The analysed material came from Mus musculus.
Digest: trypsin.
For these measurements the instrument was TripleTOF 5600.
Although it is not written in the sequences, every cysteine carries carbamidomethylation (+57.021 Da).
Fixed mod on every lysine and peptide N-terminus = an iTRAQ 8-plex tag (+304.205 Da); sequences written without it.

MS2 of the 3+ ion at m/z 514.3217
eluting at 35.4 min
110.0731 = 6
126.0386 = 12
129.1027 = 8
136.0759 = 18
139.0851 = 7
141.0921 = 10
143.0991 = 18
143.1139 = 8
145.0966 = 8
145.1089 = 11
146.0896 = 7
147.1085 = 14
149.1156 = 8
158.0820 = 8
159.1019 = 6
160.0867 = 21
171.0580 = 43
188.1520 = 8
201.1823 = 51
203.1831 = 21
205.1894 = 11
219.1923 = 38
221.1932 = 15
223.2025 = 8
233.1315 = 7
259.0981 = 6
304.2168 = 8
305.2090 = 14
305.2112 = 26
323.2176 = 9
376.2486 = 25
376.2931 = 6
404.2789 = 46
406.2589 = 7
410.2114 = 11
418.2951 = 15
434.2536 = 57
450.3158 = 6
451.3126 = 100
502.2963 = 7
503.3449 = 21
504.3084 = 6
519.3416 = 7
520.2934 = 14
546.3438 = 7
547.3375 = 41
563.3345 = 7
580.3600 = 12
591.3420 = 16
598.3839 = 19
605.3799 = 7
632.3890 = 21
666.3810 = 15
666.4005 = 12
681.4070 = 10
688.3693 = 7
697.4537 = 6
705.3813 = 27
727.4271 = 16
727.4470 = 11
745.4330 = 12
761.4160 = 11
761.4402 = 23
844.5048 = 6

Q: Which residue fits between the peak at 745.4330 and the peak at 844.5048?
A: Measured gap 99.0718 versus residue mass 99.0684: a match to valine (V).

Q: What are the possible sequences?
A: ELPTVVFK (prob. 0.99)

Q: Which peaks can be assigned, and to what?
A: 451.3126 y1 | 598.3839 y2 | 697.4537 y3 | 434.2536 b1 | 547.3375 b2 | 745.4330 b4 | 844.5048 b5 | 727.4271 b4-H2O | 406.2589 a1 | 519.3416 a2 | 305.2112 intact tag

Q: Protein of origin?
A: Guanine nucleotide-binding protein-like 3 (Gnl3, Q8CI11), residues 196 to 203.

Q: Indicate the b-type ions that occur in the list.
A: b1, b2, b4 and b5.

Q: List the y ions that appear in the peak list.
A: y1, y2 and y3.

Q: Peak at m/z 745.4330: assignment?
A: m/z 745.4330 is b4: the first 4 residues (ELPT), charge 1+.